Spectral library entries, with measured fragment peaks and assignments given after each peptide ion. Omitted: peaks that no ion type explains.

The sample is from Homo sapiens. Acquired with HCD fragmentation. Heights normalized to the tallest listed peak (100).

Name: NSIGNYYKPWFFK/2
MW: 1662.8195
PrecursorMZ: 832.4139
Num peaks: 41
120.081 14 immonium F
129.102 18 y1-H2O
130.086 10 y1-NH3
136.076 14 immonium Y
147.113 22 y1
174.087 20 a2
184.072 9 b2-H2O
201.124 8 int SI
202.082 49 b2
284.140 12 int PW
285.156 4 int IGN
294.181 28 y2
297.156 23 b3-H2O
298.139 4 b3-NH3
315.167 16 b3
335.135 10 int GNY
372.189 8 b4
431.208 22 int PWF
441.251 21 y3
469.208 3 b5-NH3
559.306 6 int KPWF
578.276 10 int PWFF
627.331 4 y4
632.265 9 b6-NH3
646.828 3 y9++
649.301 6 b6
675.339 15 y10++
675.839 16 y10++ isotope
724.382 100 y5
731.882 13 y11++
775.394 9 y12++
823.905 8 precursor-NH3++
852.478 30 y6
1015.541 27 y7
1178.608 9 y8
1179.606 11 y8 isotope
1292.654 12 y9
1332.656 12 y10-NH3
1349.665 52 y10
1370.658 4 b11
1462.735 6 y11
Conf.: 99%